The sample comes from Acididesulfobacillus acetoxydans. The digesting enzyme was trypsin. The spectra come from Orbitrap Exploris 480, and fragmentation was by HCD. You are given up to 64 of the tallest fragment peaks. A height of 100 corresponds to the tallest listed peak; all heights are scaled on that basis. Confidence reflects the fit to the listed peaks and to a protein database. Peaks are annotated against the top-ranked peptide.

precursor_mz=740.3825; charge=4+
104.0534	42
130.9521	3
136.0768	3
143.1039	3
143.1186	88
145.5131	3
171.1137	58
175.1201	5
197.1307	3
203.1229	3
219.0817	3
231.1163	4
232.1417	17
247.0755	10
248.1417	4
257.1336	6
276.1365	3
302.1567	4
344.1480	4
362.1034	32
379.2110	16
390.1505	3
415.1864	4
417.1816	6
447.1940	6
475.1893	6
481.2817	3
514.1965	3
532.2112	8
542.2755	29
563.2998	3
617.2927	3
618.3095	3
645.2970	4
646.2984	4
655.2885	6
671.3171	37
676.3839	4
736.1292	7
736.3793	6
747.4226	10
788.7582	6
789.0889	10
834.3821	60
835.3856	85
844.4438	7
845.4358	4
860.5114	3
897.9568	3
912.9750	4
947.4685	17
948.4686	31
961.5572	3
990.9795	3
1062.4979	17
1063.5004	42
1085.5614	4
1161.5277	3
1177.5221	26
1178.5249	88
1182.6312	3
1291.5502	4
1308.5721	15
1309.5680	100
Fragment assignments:
ion	m/z
y4+	563.2998
y5+	676.3839
y6+	747.4226
y7+	860.5114
y8+	961.5572
y8++	481.2817
y15++	844.4438
y16++	912.9750
y21++	1182.6312
y21+++	788.7582
b2+	276.1365
b3-NH3+	390.1505
b18-NH3++	990.9795
a2+	248.1417
parent-NH3++++	736.1292
imm. M	104.0534
parent-NH3++++ isotope	736.3793
y21+++ isotope	789.0889
Peptide candidates:
1) QFMSTPVIMVHPNDTIADTIALMREK	90%
PTMs: none | Error: +6.6 ppm | Explained intensity: 12% | Cleavages seen: 9 of 25 | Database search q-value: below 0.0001 | Source protein: CBS domain protein (DEACI_0430, A0A8S0WVR3) | Protein positions: 5-30 | Precursor neutral mass: 2957.501 Da | Stretches of unproven order: Q1-F2, M3-T5, P6-V10, P12-D18, M23-K26
Probably co-isolated: AVMDDLYEYFGR (2+, m/z 739.84): b2+ 171.1137, y1+ 175.1201, y2+ 232.1417, b3+ 302.1567, y3+ 379.2110, b4+ 417.1816, b5+ 532.2112, y4+ 542.2755, b6+ 645.2970, y5+ 671.3171, y6+ 834.3821, y7+ 947.4685, y8+ 1062.4979, y9+ 1177.5221, y10+ 1308.5721